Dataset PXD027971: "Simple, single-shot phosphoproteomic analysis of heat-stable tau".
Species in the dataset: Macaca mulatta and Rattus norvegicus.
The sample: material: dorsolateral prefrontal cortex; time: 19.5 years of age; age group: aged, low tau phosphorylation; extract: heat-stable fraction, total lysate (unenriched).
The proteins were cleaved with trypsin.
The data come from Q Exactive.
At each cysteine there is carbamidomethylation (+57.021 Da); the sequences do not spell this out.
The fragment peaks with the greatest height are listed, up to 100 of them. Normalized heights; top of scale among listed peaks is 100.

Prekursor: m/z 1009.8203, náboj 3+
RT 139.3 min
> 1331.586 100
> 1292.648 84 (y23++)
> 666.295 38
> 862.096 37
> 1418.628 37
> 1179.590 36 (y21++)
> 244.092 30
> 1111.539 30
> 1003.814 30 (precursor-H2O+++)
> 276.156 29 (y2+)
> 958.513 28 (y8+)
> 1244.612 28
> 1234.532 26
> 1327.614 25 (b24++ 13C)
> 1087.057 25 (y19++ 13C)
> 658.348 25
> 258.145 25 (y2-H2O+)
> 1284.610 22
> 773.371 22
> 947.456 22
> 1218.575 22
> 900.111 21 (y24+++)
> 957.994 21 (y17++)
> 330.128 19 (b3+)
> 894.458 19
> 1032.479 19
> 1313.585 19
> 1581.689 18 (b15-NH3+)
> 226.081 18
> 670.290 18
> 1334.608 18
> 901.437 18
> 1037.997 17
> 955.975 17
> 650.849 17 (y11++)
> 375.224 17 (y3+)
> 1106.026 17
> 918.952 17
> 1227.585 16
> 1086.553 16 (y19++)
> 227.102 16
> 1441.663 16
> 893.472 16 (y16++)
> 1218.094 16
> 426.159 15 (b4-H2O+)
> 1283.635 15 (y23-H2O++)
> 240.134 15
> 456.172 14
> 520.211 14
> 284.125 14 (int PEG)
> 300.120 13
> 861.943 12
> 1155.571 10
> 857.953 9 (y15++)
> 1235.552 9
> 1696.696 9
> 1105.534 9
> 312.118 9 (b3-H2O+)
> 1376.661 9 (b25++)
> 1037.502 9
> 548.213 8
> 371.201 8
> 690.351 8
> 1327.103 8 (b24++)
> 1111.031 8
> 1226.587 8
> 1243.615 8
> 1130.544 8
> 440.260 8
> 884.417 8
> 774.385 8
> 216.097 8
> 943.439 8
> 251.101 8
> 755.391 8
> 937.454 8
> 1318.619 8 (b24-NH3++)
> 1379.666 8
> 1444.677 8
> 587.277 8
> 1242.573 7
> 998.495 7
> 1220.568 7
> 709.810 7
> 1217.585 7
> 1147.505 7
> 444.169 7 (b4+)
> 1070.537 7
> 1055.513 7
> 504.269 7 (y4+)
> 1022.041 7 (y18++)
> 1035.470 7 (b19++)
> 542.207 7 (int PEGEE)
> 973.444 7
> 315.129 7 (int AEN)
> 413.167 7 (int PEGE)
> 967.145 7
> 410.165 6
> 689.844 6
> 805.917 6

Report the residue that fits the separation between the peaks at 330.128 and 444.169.
The gap equals 114.041 and corresponds to asparagine (N), which has a residue mass of 114.043.

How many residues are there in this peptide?
27 residues in total.

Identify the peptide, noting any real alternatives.
EAENPEGEEKEAATLEGERPLLMEVEK - 0.99
Further peaks fit a co-eluting peptide: QSPDHPTVGAGVLHITENGPTEVDYSPSDMQDSSLSHK (4+, m/z 1008.96): 216.097 [b2+] | 371.201 [y3+] | 658.348 [y6+] | 901.437 [y8+] | 1032.479 [y9+] | 1147.505 [y10+] | 1234.532 [y11+] | 1331.586 [y12+] | 1418.628 [y13+]